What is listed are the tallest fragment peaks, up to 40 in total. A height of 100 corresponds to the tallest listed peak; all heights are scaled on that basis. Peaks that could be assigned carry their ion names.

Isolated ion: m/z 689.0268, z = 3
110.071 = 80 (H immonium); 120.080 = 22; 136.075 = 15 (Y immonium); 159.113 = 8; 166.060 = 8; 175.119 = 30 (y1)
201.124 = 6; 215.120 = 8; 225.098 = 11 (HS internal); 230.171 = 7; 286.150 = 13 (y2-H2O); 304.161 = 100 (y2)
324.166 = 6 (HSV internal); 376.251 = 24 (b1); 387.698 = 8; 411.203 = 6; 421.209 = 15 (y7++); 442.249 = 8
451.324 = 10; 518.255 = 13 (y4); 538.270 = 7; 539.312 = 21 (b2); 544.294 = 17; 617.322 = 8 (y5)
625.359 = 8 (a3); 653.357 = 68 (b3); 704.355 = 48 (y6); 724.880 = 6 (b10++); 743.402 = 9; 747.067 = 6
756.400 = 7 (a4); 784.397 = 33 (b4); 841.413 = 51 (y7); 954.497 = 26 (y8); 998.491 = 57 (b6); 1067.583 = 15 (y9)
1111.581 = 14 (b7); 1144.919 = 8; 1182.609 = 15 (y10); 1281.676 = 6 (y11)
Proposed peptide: [TMTpro]-AYNMVDIIHSVVDER
ID confidence: confident
Modified residues: a TMTpro tag on the N-terminus
Elemental formula: C84[13C]7H146N22[15N]2O28S
Calculated mass: 2064.0635 Da
Intensity explained: 83%
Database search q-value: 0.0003
Protein's organism: Homo sapiens
Neutral mass: 2064.059 Da
Stretches of unproven order: V12-D13

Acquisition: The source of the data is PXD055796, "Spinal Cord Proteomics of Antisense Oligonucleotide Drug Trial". The material is from Homo sapiens. Urea lysis, LysC/trypsin digestion, HLB desalting, TMT labelling with a pooled internal standard per batch, high-pH reversed-phase offline fractionation, nano C18 180-min gradient, data-dependent HCD MS/MS on Orbitrap Astral. Sample details: run type: fraction series; material: spinal cord tissue; extract: high-pH reversed-phase peptide fraction; fraction: 87. Protein cleavage by trypsin. Acquisition: HCD on Orbitrap Astral.